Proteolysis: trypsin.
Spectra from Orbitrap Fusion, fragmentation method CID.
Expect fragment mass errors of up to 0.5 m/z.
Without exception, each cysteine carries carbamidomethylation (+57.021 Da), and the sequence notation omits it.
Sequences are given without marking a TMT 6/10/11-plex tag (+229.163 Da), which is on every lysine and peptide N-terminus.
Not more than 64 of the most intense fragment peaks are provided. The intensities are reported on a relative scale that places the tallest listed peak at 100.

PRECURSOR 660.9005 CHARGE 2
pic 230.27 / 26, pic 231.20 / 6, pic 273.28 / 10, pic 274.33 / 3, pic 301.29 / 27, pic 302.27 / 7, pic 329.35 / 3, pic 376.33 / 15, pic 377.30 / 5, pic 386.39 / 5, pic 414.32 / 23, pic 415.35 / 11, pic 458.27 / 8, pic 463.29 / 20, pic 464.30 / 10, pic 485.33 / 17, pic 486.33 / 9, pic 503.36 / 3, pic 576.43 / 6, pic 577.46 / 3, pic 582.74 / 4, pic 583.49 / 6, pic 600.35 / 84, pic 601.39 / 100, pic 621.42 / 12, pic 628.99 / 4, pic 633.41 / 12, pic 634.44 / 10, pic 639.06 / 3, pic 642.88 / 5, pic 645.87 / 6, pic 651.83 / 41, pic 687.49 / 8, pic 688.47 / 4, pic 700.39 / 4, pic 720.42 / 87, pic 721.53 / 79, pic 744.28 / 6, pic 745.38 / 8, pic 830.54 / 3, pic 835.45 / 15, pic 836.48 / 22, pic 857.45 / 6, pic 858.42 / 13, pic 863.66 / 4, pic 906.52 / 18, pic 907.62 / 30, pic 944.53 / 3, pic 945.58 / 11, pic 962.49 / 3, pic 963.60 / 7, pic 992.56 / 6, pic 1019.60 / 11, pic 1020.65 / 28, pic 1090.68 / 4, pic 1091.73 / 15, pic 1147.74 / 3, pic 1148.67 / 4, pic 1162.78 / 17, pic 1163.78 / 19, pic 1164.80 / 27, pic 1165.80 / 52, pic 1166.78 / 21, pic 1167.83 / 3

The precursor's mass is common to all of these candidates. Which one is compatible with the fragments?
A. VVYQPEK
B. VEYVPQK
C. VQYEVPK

The answer is B, VEYVPQK.

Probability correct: 98%
Peak labels:
y3	601.39
b4	720.42
precursor-H2O++	651.83
a1	301.29
y1	376.33
b3	621.42
b6	945.58
b2	458.27
y3-H2O	583.49
y6	992.56
y1 iso1	377.30
y5	863.66
y4	700.39
b1	329.35